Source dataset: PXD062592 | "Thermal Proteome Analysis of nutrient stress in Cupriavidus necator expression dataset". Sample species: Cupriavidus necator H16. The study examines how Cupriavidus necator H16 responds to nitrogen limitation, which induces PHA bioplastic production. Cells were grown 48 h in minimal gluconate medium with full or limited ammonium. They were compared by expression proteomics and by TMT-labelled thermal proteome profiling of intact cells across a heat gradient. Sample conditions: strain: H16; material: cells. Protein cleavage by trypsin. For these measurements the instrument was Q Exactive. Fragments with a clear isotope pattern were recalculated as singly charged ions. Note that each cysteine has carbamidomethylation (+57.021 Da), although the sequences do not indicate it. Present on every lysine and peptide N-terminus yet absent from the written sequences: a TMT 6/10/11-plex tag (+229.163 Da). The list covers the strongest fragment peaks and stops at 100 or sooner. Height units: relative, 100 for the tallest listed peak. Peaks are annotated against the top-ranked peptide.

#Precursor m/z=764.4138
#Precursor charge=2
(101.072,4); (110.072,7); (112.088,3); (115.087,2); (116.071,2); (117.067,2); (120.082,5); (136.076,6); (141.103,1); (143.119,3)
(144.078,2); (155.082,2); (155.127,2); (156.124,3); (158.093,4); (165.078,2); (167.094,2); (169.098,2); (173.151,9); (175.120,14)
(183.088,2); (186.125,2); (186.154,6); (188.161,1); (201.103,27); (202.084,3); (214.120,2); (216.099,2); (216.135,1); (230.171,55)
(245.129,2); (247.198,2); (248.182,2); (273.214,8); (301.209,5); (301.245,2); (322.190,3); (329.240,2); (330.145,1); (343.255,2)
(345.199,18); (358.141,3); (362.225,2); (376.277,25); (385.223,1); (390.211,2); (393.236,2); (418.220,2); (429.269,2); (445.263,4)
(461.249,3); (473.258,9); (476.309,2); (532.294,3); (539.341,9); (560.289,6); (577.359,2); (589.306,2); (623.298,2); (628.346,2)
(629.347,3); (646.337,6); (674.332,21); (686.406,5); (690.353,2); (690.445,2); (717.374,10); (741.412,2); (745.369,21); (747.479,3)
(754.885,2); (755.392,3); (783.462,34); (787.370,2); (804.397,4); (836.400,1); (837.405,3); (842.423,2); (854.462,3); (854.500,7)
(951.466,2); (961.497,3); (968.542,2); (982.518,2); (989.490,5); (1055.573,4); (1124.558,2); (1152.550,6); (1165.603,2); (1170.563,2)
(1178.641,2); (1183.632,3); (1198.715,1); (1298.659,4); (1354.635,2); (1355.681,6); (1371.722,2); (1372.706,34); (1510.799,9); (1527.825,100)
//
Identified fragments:
376.277: y1 +K
539.341: y2 +Y
686.406: y3 +F
783.462: y4 +P
854.500: y5 +A
968.542: y6 +N
1055.573: y7 +S
1183.632: y8 +Q
345.199: b1 +D
473.258: b2 +Q
560.289: b3 +S
674.332: b4 +N
745.369: b5 +A
842.423: b6 +P
989.490: b7 +F
1152.550: b8 +Y
445.263: a2
532.294: a3
646.337: a4
717.374: a5
961.497: a7
1124.558: a8
1527.825: prec
101.072: imm(Q)
120.082: imm(F)
136.076: imm(Y)
230.171: tag ion
Match: DQSNAPFYK [0.99]
PTMs: only the fixed ones; Calculated mass: 1526.8135 Da; Mass error: -0.3 ppm; Bond coverage: 8 of 8; Neutral mass: 1526.813 Da; Order taken from the database: none